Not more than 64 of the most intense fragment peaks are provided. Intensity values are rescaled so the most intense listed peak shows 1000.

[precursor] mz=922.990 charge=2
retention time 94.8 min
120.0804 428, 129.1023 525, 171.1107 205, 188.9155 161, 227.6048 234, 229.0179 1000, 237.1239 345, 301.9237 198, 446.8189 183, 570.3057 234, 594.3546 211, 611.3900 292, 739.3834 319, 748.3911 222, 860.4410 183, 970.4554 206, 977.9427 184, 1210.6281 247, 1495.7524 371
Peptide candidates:
1. KLAALNPESNTAGLDIFA, probability 0.90
Elemental formula: C82H133N21O27
Calculated monoisotopic mass: 1843.9680 Da
Cleavages seen: 5 of 17
Protein match: Chloride intracellular channel protein 1 (CLIC1, O00299)
Taxon: Homo sapiens
Measured neutral mass: 1843.965 Da
Residues whose order the peaks leave open: K1-N6, P7-T11, G13-D15, F17-A18
Annotated peaks: 237.12 = y2, 611.39 = b6, 570.31 = b11^2, 1210.63 = b12, 1495.75 = b15, 748.39 = b15^2, 594.35 = b6-17, 739.38 = b15-18^2, 171.11 = int GL, 120.08 = Imm-F

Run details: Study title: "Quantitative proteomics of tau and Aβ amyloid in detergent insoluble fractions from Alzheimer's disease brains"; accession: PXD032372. Taxon: Homo sapiens. Conditions of this sample: material: frontal cortex; clinical group: Alzheimer's disease. Protein cleavage by Lys-N. Spectra from Orbitrap Eclipse, fragmentation method HCD.